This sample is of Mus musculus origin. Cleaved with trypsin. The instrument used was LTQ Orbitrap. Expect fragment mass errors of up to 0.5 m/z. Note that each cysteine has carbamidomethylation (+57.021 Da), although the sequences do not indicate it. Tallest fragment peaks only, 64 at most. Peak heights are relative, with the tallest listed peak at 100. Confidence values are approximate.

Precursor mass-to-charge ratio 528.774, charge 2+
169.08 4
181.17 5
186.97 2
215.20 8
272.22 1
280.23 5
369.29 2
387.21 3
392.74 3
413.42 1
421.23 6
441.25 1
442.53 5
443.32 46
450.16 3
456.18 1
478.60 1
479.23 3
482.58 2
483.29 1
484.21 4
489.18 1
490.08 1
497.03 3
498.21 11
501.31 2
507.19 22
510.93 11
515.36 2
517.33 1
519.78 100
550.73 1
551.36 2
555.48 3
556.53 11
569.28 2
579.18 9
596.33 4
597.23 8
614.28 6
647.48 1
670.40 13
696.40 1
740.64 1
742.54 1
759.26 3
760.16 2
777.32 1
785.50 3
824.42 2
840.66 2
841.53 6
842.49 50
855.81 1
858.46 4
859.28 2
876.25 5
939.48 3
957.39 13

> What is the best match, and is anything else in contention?
VDGDNIYVR(+6.02) - high

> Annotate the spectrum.
519.78 [p-H2O 2+]; 842.49 [y7]; 443.32 [y3]; 670.40 [y5]; 957.39 [y8]; 556.53 [y4]; 597.23 [b6-NH3]; 215.20 [b2]; 614.28 [b6]; 181.17 [y1]; 280.23 [y2]; 596.33 [b6-H2O]; 858.46 [b8-H2O]; 484.21 [b5-NH3]; 387.21 [b4]; 479.23 [y8 2+]; 785.50 [y6]; 939.48 [y8-H2O]; 859.28 [b8-H2O M+1]; 369.29 [b4-H2O]; 501.31 [b5]; 777.32 [b7]

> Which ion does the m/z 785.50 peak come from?
Identity of m/z 785.50: y6 - the last 6 residues (DNIYVR), charge 1+.

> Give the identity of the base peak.
The peak at m/z 519.78 comes from p-H2O 2+, that is, the whole peptide after loss of water.

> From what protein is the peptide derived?
Band 4.1-like protein 2 (Epb41l2, O70318), residues 600 to 608.